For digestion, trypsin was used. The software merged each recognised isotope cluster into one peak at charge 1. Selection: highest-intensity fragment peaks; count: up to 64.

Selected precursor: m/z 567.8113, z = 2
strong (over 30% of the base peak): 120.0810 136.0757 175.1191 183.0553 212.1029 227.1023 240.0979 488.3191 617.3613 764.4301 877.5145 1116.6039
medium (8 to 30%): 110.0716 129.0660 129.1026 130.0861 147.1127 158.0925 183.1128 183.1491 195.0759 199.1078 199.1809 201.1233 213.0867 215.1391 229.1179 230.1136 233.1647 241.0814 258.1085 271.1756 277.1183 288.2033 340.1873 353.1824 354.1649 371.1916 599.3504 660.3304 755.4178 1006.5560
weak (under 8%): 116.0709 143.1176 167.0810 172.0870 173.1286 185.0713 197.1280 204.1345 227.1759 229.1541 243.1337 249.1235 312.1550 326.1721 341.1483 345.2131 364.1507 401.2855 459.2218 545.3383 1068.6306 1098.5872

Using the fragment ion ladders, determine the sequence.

In neutral form, the 2+ precursor at m/z 567.8113 has a mass of 1133.608 Da.

y series, C-terminal end first, starting from the mass of water plus a proton (19.018):
y1 175.1191: +156.1013 = R
y2 288.2033: +113.0842 = L/I
y3 401.2855: +113.0822 = L/I
y4 488.3191: +87.0336 = S
y5 617.3613: +129.0422 = E
y6 764.4301: +147.0688 = F
y7 877.5145: +113.0844 = L/I
y8 1006.5560: +129.0415 = E
What remains between the final y ion and the whole peptide (MH+)? 128.06 = Q

b series | from N-terminus | start H+ (1.007):
b2 258.1085: +257.1012 = possibly A + W, or C(+57.02) + P, or E + Q
b3 371.1916: +113.0831 = L/I

The spectrum is assigned to QELFESILR, calculated mass 1133.608 Da. The ladders do not distinguish L from I.

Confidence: very strong, 99%
Interpreted peaks: 120.08 is F immonium; 158.09 is y1-NH3; 173.13 is int(SI-CO); 175.12 is y1; 183.11 is int(SI-H2O); 199.18 is int(IL-CO); 201.12 is int(SI); 215.14 is int(EL-CO); 227.18 is int(IL); 230.11 is a2; 240.10 is b2-H2O; 241.08 is b2-NH3; 243.13 is int(EL); 249.12 is int(FE-CO); 258.11 is b2; 271.18 is y2-NH3; 277.12 is int(FE); 288.20 is y2; 353.18 is b3-H2O; 354.16 is b3-NH3; 364.15 is int(FES); 371.19 is b3; 401.29 is y3; 488.32 is y4; 599.35 is y5-H2O; 617.36 is y5; 764.43 is y6; 877.51 is y7; 1006.56 is y8